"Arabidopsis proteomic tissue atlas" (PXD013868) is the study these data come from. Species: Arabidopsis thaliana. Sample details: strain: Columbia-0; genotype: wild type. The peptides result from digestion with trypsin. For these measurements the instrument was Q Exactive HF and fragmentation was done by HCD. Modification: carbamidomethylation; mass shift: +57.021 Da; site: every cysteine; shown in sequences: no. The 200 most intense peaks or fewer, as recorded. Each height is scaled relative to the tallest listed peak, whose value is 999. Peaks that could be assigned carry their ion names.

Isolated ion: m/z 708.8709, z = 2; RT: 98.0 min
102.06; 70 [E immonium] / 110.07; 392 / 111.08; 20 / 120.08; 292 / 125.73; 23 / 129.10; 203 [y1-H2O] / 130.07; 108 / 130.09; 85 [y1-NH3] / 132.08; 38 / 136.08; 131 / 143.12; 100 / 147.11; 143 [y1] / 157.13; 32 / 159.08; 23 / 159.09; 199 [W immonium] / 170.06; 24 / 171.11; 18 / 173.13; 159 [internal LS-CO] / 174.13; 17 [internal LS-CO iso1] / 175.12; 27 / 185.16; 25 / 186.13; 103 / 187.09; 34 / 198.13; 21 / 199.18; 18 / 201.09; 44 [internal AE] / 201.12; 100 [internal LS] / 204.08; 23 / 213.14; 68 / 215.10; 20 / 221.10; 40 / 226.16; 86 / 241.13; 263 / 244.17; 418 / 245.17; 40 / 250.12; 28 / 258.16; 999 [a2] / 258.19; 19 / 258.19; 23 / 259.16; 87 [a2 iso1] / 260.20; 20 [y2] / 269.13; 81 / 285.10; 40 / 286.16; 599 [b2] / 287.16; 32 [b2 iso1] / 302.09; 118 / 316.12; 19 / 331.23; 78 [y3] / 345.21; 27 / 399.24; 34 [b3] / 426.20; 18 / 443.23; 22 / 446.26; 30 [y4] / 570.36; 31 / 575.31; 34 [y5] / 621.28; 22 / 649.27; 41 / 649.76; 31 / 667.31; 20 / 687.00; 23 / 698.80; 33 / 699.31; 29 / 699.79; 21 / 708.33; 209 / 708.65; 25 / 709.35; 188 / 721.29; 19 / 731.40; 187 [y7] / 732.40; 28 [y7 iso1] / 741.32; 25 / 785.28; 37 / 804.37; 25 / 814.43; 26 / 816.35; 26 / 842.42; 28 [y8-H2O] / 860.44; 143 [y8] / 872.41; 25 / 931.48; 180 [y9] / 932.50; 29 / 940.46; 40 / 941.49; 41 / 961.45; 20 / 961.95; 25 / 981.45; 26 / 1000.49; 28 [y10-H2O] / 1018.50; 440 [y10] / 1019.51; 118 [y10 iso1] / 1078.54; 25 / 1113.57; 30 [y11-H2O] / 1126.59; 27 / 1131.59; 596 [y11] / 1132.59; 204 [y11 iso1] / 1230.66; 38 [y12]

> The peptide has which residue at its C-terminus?
K, that is, lysine.

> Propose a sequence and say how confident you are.
* WVLSAEGVEDALK (0.99)

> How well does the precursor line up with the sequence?
Calculated m/z: 708.8721; error: -1.7 ppm.

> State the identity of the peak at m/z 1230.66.
m/z 1230.66 is y12: the last 12 residues (VLSAEGVEDALK), charge 1+.

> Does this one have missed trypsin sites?
No missed cleavages.

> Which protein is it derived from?
Transducin family protein / WD-40 repeat family protein (At3g33530, F4JCM7), residues 406 to 418; it is shared, with other genes numbering 2.